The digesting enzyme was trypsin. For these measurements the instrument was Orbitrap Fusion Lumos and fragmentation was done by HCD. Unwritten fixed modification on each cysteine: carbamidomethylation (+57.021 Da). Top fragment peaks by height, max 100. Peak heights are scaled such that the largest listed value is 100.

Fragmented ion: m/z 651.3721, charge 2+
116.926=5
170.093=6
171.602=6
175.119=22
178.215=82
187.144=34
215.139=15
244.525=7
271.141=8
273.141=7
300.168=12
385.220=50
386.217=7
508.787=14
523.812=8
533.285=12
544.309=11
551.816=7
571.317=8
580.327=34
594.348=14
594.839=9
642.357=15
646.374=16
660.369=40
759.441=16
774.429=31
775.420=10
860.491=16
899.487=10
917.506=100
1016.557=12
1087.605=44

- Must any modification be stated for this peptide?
  Yes, namely a diglycine remnant of ubiquitin on K4.

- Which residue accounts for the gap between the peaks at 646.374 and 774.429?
  The gap amounts to 128.055; the matching residue is glutamine (Q) at residue mass 128.059.

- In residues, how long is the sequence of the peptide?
  10 residues long.

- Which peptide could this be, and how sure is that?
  {"TIAK[GG]QIQMVR": "99%"}

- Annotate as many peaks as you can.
  y1 +R: 175.119
y4 +QMV: 533.285
y5 +I: 646.374
y6 +Q: 774.429
y7 +K[GG]: 1016.557
y7^2: 508.787
y8 +A: 1087.605
y8^2: 544.309
b2 +TI: 215.139
a2: 187.144
parent-H2O^2: 642.357

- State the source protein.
  Bone morphogenetic protein receptor type-1A (BMPR1A, P36894), residues 229 to 238.

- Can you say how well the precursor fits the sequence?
  Calc. m/z 651.3715, error +0.8 ppm.